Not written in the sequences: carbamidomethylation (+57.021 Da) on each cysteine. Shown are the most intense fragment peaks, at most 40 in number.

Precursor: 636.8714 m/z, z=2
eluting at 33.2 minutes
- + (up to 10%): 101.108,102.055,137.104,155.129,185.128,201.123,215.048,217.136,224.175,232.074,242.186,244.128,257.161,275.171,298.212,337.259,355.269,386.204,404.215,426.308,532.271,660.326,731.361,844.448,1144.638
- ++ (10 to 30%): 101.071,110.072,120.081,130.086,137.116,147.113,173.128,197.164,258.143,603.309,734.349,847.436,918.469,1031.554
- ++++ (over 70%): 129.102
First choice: KLLALMAQEQK (near certain, 99%)
Modified residues: none; Monoisotopic mass: 1271.7271 Da; Bonds covered: 10 of 10; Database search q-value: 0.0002; Observed mass: 1271.728 Da; Residues whose order the peaks leave open: none
Assigned peaks: 101.071 Imm-Q, 101.108 a1, 102.055 Imm-E, 129.102 y1-H2O, 130.086 y1-NH3, 147.113 y1, 224.175 b2-H2O, 242.186 b2, 257.161 y2-H2O, 258.143 y2-NH3, 275.171 y2, 298.212 LLA internal, 337.259 b3-H2O, 355.269 b3, 386.204 y3-H2O, 404.215 y3, 426.308 b4, 532.271 y4, 603.309 y5, 734.349 y6, 847.436 y7, 918.469 y8, 1031.554 y9, 1144.638 y10

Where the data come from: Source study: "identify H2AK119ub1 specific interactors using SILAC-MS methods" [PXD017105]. The biological source of the sample is Homo sapiens. Recorded for this sample: strain: HEK293T; material: nuclear extract pull-down; extract: mononucleosome pull-down, in-gel digest; bait: H2AK119ub1 mononucleosome and unmodified H2A mononucleosome mixed. Protease used: trypsin. Fragmentation was carried out by HCD, with Q Exactive as the instrument.